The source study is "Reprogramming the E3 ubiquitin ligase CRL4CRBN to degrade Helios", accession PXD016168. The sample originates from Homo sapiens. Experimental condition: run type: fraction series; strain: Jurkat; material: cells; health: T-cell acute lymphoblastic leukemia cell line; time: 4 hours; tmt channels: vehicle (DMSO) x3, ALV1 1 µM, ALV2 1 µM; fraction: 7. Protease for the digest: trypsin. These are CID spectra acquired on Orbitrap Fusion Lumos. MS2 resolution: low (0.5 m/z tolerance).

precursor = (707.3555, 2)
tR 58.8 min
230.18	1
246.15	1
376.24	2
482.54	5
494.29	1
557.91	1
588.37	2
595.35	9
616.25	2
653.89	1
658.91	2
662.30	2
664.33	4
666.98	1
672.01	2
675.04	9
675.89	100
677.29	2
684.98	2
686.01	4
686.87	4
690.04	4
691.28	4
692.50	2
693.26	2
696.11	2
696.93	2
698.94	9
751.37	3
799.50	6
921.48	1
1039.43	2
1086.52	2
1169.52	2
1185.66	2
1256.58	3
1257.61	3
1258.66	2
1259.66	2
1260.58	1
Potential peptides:
1) [TMT6plex]-YTPM[Oxidation]FGPEAR (0.65)
Interpreted peaks:
y2: 246.15
y6: 675.89